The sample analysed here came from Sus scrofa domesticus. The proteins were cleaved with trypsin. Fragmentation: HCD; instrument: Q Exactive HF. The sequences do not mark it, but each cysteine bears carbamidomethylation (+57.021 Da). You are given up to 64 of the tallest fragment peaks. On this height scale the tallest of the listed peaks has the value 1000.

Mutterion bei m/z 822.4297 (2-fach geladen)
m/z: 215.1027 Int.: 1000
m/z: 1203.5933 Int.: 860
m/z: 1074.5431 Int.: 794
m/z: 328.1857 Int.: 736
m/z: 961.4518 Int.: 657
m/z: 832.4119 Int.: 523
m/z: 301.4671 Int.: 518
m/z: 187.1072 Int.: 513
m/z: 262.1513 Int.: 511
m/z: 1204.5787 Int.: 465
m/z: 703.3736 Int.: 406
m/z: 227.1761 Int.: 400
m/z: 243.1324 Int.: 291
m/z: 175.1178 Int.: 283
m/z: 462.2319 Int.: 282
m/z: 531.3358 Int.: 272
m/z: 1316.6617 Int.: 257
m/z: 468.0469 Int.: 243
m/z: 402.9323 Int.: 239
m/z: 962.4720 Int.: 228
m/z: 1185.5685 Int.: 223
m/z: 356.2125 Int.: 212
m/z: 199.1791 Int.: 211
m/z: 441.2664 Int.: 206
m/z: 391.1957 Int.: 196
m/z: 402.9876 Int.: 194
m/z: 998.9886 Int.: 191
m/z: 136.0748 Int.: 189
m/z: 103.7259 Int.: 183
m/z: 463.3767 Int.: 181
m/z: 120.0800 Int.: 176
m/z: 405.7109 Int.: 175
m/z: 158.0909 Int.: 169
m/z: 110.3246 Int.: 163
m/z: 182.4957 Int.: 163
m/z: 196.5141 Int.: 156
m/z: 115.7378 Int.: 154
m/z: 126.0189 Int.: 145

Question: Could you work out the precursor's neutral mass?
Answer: 1642.845 Da, i.e. (m/z − 1.00728) × 2.

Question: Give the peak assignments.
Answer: 158.09 is y1-NH3+; 175.12 is y1+; 187.11 is a2+; 199.18 is int(LL-CO); 215.10 is b2+; 227.18 is int(LL); 243.13 is int(LE); 262.15 is y2+; 328.19 is b3+; 391.20 is y3+; 441.27 is b4+; 462.23 is y4+; 703.37 is y6+; 832.41 is y7+; 961.45 is y8+; 1074.54 is y9+; 1185.57 is y10-H2O+; 1203.59 is y10+; 1316.66 is y11+

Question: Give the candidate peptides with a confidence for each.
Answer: DVLLELEEQLAESR (very strong, 99%)

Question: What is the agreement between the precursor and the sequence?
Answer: +2.1 ppm, based on a calculated m/z of 822.4280.

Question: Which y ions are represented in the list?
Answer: y1, y2, y3, y4, y6, y7, y8, y9, y10 and y11.